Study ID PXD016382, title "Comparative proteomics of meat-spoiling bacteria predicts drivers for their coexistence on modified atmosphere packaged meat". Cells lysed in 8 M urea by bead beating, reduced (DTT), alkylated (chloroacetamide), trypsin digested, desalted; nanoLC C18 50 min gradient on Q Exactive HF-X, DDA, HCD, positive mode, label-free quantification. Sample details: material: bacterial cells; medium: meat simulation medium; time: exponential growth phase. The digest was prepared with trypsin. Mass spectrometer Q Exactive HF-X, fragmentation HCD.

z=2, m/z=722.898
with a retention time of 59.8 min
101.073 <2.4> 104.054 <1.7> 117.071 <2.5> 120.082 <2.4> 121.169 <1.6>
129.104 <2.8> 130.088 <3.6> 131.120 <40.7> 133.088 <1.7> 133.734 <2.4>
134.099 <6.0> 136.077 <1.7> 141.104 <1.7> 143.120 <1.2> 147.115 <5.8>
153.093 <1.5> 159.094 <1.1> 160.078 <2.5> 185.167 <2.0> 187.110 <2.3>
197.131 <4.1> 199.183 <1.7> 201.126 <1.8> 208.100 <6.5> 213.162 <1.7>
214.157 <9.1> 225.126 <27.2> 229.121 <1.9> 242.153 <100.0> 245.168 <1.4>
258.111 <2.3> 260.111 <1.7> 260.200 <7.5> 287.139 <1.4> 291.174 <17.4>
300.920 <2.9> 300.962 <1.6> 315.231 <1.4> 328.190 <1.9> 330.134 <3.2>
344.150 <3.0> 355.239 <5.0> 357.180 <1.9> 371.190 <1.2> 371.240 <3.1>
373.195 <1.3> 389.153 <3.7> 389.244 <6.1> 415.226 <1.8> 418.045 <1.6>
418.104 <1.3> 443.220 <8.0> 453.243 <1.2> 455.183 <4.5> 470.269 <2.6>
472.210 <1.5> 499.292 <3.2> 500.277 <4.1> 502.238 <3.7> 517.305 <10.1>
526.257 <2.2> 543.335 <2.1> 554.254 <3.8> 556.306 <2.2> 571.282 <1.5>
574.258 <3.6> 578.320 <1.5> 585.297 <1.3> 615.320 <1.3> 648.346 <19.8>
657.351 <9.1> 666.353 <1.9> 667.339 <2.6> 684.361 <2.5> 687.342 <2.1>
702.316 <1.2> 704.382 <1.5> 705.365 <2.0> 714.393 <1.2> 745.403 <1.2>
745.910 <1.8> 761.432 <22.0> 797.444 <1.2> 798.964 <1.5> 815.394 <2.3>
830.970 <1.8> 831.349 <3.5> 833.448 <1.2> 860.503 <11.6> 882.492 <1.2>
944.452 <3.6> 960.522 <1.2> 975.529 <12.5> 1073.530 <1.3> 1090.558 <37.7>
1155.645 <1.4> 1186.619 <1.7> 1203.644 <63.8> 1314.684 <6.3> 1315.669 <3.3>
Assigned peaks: b2 (242.15), y10 (1203.64), y9 (1090.56), b2-NH3 (225.13), y6 (761.43), y5 (648.35), y8 (975.53), y7 (860.50), y4 (517.31), y11-H2O 2+ (657.35), a2 (214.16), internal-IDDV (443.22), y2 (260.20), y11-NH3 (1314.68), y3 (389.24), y1 (147.12), b3 (355.24), y4-NH3 (500.28), internal-MQE (389.15), internal-LMQE (502.24), y1-NH3 (130.09), y4-H2O (499.29), internal-DDV (330.13), internal-IDD (344.15), y1-H2O (129.10), b6-NH3 (667.34), b4 (470.27), b6 (684.36), imm(Q) (101.07), internal-QE (258.11), internal-VL-CO (185.17), y11 2+ (666.35), internal-DVL (328.19), internal-QID (357.18), internal-ID (229.12), internal-ID-CO (201.13), imm(M) (104.05), internal-VL (213.16), y10-NH3 (1186.62), internal-MQ (260.11), internal-QIDD (472.21), b5 (585.30), y9-NH3 (1073.53), internal-LMQ (373.20), b7 (797.44), b4-NH3 (453.24)
Peptide candidates:
1. LQIDDVLMQELK (0.99)
Backbone bonds with an ion: 11 of 11 | Neutral mass: 1443.781 Da | Residues whose order the peaks leave open: none